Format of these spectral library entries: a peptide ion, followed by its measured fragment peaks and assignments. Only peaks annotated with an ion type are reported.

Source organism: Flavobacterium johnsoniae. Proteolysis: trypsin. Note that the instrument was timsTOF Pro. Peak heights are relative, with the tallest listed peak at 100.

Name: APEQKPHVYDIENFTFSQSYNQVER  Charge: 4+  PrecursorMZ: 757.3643
556.937	12	b14+++
590.619	14	b15+++
628.310	13	y5-NH3
645.331	50	y5
704.347	13	b12++
704.845	21	b12++ 13C
761.371	36	b13++
808.390	53	y6
885.444	22	b15++
895.429	67	y7
949.966	8	b16-H2O++
1006.448	10	y8-NH3
1023.479	11	y8
1110.526	63	y9
1165.548	29	b10
1257.587	9	y10
1278.639	29	b11
1505.721	8	y12
1640.795	11	a14
1668.813	64	b14
1751.849	12	b15-H2O
1752.852	100	b15-NH3
1916.934	42	b16
1986.957	24	b17-NH3
2601.231	10	y21
Reliability: firm